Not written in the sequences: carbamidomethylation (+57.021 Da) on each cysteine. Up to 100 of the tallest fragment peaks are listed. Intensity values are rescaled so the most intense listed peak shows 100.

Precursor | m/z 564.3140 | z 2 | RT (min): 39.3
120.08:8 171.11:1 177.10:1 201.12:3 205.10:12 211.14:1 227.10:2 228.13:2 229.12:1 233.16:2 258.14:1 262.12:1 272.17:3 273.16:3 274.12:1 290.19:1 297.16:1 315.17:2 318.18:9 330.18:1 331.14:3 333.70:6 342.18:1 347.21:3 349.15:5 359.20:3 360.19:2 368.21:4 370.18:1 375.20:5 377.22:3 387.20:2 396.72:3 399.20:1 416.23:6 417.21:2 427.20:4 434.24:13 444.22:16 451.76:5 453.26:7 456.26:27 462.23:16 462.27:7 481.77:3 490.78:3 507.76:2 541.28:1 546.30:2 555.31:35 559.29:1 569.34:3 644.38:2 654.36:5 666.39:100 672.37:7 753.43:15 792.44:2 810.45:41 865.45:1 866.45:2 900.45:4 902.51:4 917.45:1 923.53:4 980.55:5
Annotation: 272.17 [y2] | 359.20 [y3] | 456.26 [y4] | 569.34 [y5] | 666.39 [y6] | 333.70 [y6²⁺] | 753.43 [y7] | 377.22 [y7²⁺] | 810.45 [y8] | 923.53 [y9] | 462.27 [y9²⁺] | 980.55 [y10] | 490.78 [y10²⁺] | 205.10 [b2] | 318.18 [b3] | 375.20 [b4] | 462.23 [b5] | 559.29 [b6] | 672.37 [b7] | 342.18 [y3-NH3] | 368.21 [y7-H2O²⁺] | 792.44 [y8-H2O] | 396.72 [y8-H2O²⁺] | 453.26 [y9-H2O²⁺] | 481.77 [y10-H2O²⁺] | 444.22 [b5-H2O] | 541.28 [b6-H2O] | 654.36 [b7-H2O] | 177.10 [a2] | 290.19 [a3] | 347.21 [a4] | 434.24 [a5] | 644.38 [a7] | 555.31 [p-H2O²⁺] | 171.11 [int. GL] | 211.14 [int. PL] | 228.13 [int. GLG] | 258.14 [int. LGS] | 315.17 [int. GLGS] | 120.08 [F immonium]
Top candidate: FGLGSPLPSPR
Posterior probability: 99%
Modified residues: none
Precursor mass error: -0.0 ppm
Matched intensity: 86%
Cleavages seen: 9 of 10
Neutral mass: 1126.613 Da

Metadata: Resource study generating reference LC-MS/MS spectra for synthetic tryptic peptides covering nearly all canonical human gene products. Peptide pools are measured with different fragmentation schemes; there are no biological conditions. Experimental condition: run type: standard. Peptide fragmentation: HCD. Origin: chemical peptide synthesis.